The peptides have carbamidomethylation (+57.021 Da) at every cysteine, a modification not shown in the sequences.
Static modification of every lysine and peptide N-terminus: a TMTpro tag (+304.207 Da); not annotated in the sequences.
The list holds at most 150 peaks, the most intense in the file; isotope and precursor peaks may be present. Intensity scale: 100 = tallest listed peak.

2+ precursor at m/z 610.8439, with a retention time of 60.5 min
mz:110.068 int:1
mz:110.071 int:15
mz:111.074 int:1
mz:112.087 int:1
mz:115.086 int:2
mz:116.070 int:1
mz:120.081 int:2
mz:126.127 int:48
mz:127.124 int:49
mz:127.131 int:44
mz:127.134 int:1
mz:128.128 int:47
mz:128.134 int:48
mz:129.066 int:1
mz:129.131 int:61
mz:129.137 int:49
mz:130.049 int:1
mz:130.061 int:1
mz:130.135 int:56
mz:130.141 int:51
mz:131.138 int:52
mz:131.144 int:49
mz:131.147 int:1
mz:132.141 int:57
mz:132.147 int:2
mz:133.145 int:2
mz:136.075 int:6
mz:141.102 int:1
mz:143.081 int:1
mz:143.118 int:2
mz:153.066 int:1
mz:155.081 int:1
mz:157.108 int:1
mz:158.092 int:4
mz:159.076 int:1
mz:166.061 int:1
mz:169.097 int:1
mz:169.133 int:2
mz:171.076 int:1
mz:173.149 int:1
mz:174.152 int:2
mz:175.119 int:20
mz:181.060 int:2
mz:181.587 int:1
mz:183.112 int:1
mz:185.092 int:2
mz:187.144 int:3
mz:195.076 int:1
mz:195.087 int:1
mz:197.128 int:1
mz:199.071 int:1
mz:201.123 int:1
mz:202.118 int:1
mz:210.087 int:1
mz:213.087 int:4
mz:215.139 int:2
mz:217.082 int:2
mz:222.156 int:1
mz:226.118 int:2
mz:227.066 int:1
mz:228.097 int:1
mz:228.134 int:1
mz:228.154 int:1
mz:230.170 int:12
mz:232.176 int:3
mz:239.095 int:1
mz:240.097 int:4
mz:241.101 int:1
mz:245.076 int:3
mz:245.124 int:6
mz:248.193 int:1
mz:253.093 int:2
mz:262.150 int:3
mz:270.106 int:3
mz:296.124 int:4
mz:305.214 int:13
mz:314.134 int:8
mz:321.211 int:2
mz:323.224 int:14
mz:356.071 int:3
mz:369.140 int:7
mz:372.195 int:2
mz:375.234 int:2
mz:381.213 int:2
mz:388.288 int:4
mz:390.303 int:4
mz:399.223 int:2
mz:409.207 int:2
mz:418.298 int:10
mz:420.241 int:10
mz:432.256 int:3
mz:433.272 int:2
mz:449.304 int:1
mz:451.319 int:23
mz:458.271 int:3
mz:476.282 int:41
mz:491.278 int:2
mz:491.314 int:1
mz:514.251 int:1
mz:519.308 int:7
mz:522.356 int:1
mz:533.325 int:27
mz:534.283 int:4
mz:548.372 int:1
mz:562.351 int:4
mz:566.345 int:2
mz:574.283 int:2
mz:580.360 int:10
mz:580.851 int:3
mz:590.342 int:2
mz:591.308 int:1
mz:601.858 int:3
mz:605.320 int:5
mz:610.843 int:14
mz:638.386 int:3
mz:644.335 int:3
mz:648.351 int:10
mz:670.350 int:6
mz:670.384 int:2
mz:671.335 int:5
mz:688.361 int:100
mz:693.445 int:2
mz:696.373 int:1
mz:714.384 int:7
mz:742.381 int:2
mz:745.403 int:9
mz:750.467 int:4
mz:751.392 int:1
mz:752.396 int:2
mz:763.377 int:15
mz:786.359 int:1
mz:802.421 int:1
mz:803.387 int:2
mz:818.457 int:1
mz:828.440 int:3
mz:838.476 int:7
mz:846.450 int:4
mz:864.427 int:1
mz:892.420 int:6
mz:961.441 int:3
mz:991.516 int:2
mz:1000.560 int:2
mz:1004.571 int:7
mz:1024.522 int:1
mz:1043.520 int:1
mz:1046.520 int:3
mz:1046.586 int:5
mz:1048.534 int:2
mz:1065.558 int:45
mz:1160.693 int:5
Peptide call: LDPDTISR
Probability: 99%
Molecular formula: C46[13C]7H90N12[15N]2O18
Error: -0.0 ppm
Intensity explained: 72%
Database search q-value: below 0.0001
From protein: Prolyl 4-hydroxylase subunit alpha-2 (P4ha2, Q60716)
Protein positions: 147-154
Observed mass: 1219.673 Da
Order not fixed by the main ion series: none
What each peak is: 175.119 y1 | 262.150 y2 | 375.234 y3 | 476.282 y4 | 591.308 y5 | 688.361 y6 | 803.387 y7 | 418.298 b1 | 533.325 b2 | 745.403 b4 | 846.450 b5 | 157.108 y1-H2O | 158.092 y1-NH3 | 245.124 y2-NH3 | 458.271 y4-H2O | 574.283 y5-NH3 | 670.350 y6-H2O | 671.335 y6-NH3 | 786.359 y7-NH3 | 828.440 b5-H2O | 390.303 a1 | 818.457 a5 | 610.843 prec^2 | 183.112 int. IS-H2O | 185.092 int. DP-CO | 187.144 int. TI-CO | 197.128 int. TI-H2O | 199.071 int. DT-H2O | 201.123 int. IS | 213.087 int. DP | 215.139 int. TI | 217.082 int. DT | 296.124 int. PDT-H2O | 314.134 int. PDT | 514.251 int. PDTIS | 112.087 R-NH3 immonium | 305.214 tag ion | 126.127 reporter | 127.124 reporter | 127.131 reporter | 127.134 reporter | 128.128 reporter | 128.134 reporter | 129.131 reporter | 129.137 reporter | 130.135 reporter | 130.141 reporter | 131.138 reporter | 131.144 reporter | 131.147 reporter | 132.141 reporter | 132.147 reporter | 133.145 reporter

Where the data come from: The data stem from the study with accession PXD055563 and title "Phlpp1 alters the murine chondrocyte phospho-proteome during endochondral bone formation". The biological material was derived from Mus musculus. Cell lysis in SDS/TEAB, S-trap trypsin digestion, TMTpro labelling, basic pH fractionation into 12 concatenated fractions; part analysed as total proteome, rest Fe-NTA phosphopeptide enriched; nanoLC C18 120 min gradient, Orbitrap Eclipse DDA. Proteins were digested with trypsin.